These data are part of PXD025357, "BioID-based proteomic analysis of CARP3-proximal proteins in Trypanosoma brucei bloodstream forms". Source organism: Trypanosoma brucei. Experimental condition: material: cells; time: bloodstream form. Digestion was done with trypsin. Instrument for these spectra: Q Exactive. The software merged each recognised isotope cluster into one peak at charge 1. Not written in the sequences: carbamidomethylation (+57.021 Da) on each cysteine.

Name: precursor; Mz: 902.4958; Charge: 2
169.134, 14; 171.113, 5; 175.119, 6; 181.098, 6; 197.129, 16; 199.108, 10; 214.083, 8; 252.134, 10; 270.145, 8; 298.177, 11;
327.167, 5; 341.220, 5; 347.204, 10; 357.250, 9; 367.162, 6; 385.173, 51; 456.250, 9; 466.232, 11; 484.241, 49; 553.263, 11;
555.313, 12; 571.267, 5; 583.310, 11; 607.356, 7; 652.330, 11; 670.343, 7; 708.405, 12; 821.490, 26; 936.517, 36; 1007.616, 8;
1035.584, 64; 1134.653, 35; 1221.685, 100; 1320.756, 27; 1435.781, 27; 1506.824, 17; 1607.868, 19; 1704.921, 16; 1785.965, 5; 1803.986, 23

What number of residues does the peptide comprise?
17 residues.

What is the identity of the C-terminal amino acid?
R (arginine).

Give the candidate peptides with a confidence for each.
1. VPTADVSVVDLTFIATR | 99%

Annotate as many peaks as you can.
y11 1221.685
y9 1035.584
internal PTAD 385.173
b5 484.241
y8 936.517
y10 1134.653
y12 1320.756
y13 1435.781
y7 821.490
prec 1803.986
y15 1607.868
y14 1506.824
b2 197.129
y16 1704.921
a2 169.134
y6 708.405
a6 555.313
b6 583.310
b5-H2O 466.232
b7-H2O 652.330
b3 298.177
internal PT 199.108
internal PTA-H2O 252.134
y3 347.204
internal PTA 270.145
y5 607.356
b7 670.343
y1 175.119
internal PT-H2O 181.098
internal PT-CO 171.113

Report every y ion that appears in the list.
y1, y3, y5, y6, y7, y8, y9, y10, y11, y12, y13, y14, y15 and y16.

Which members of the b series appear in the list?
b2, b3, b5, b6 and b7.

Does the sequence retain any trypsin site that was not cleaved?
No, none.